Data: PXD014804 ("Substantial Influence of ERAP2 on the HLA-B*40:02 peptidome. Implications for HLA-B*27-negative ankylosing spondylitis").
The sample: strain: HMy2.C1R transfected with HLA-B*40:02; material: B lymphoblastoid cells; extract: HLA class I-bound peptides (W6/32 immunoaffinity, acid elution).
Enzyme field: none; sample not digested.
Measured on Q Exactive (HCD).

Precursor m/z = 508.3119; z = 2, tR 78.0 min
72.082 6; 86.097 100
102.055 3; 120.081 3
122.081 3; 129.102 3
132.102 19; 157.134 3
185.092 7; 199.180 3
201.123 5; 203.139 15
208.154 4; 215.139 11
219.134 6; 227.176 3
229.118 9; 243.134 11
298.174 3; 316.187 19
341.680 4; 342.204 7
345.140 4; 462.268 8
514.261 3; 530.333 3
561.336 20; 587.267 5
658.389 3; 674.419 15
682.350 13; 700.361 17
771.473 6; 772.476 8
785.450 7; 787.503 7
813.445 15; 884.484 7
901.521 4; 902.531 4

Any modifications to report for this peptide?
No, there is none to report.

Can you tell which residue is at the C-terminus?
Leucine or isoleucine (L/I).

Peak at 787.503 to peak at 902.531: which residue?
Gap: 115.028 | Match: aspartate (D) | Residue mass: 115.027

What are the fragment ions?
- 86.097: imm. L/I
- 561.336: y5
- 132.102: y1
- 674.419: y6
- 229.118: b2
- 462.268: y4
- 342.204: b3
- 787.503: y7
- 72.082: imm. V
- 219.134: y2
- 201.123: a2
- 902.531: y8
- 227.176: internal IL
- 199.180: internal IL-CO

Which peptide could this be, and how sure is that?
LDILVSRSL
Est. probability: 99%

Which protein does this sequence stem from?
U1 small nuclear ribonucleoprotein A (SNRPA, P09012), residues 41 to 49.

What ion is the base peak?
Peak at m/z 86.097, assigned imm. L/I: the immonium ion of leucine or isoleucine.